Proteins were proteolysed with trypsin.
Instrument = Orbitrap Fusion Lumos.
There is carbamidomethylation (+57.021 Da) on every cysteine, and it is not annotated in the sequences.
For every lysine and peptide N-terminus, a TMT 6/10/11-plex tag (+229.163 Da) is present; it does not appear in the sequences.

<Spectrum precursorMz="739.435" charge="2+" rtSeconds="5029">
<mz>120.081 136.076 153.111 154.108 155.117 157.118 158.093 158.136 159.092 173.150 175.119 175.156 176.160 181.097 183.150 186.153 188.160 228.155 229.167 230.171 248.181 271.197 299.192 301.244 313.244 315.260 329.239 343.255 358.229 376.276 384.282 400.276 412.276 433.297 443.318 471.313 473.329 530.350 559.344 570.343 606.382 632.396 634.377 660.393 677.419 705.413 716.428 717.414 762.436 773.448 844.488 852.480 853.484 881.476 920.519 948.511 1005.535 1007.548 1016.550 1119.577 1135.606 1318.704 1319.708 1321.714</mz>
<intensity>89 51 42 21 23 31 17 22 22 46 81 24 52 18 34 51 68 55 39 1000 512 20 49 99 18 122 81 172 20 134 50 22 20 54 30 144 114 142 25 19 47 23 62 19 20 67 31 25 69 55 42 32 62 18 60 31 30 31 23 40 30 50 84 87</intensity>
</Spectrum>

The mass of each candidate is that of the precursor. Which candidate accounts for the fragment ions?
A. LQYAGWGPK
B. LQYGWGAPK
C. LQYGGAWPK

A
Series b and y, matched ions: 15 for A, 9 for B and 9 for C.

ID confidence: 99%
Fragment annotation: y1 = 376.28, y2 = 473.33, y3 = 530.35, y4 = 716.43, y5 = 773.45, y6 = 844.49, y7 = 1007.55, y8 = 1135.61, b1 = 343.26, b2 = 471.31, b3 = 634.38, b4 = 705.41, b5 = 762.44, b6 = 948.51, b7 = 1005.54, a1 = 315.26, a2 = 443.32, a3 = 606.38, a4 = 677.42, a6 = 920.52, imm Y = 136.08, imm W = 159.09, whole tag = 230.17